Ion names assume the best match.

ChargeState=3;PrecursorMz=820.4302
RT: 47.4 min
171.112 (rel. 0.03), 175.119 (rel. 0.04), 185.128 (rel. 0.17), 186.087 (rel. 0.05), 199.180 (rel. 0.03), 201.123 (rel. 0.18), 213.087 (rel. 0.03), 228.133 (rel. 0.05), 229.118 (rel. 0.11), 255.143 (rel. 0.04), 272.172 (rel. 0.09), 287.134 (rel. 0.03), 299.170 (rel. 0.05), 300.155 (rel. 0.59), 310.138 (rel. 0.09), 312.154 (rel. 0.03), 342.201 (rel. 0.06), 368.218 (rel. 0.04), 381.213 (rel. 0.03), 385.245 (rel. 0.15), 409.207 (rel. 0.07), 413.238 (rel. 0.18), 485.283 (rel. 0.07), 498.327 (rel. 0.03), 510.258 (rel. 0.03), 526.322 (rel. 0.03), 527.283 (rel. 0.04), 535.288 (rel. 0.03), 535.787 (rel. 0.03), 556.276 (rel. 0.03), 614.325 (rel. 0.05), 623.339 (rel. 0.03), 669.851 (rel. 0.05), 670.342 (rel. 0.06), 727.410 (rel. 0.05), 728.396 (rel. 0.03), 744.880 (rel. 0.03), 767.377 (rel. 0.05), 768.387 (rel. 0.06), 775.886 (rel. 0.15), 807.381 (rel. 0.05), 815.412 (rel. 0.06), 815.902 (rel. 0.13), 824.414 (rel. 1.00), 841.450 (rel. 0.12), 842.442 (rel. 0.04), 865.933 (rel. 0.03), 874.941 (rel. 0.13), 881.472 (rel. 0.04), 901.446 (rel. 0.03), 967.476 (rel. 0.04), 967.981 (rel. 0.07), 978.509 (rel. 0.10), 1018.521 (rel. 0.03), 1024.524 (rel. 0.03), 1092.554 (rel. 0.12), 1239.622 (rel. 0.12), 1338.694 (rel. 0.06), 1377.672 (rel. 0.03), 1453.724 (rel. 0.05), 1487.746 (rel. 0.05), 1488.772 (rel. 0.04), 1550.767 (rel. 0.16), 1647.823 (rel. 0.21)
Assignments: 175.119 (y1) | 185.128 (b2) | 186.087 (internal NA) | 201.123 (internal LD-CO) | 213.087 (internal PD) | 228.133 (internal LN) | 229.118 (internal LD) | 255.143 (y2-NH3) | 272.172 (y2) | 287.134 (internal NAT) | 299.170 (internal LNA) | 300.155 (b3) | 310.138 (internal PPD) | 312.154 (internal PDV) | 342.201 (internal LDI) | 385.245 (a4) | 409.207 (internal PPDV) | 413.238 (b4) | 485.283 (y4) | 498.327 (a5) | 526.322 (b5) | 556.276 (internal PPDVF) | 614.325 (y5) | 623.339 (b6-NH3) | 669.851 (y11(2+)) | 727.410 (y6) | 767.377 (y13-NH3(2+)) | 775.886 (y13(2+)) | 815.412 (y14-H2O(2+)) | 815.902 (y14-NH3(2+)) | 824.414 (y14(2+)) | 841.450 (y7) | 865.933 (y15-H2O(2+)) | 874.941 (y15(2+)) | 901.446 (y16-H2O(2+)) | 967.476 (y17(2+)) | 967.981 (y17(2+)+i) | 978.509 (y8) | 1092.554 (y9) | 1239.622 (y10) | 1338.694 (y11) | 1453.724 (y12) | 1550.767 (y13) | 1647.823 (y14)
Peptide: ALDILNATPPDVFNHNLENVPR (firm)
Mass error: +3.4 ppm
Explained intensity: 87%
Bonds covered: 18 of 21
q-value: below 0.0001
Stretches of unproven order: A1-L2, N6-A7, N19-V20

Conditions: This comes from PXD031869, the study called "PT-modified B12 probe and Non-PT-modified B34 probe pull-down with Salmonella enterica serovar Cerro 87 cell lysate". Source organism: Salmonella enterica subsp. enterica serovar Cerro. The sample: strain: Cerro 87; material: cell lysate pull-down; medium: LB; treatment: PT-modified DNA probe B12 pull-down. Digestion was done with trypsin. Mass spectrometer: Q Exactive.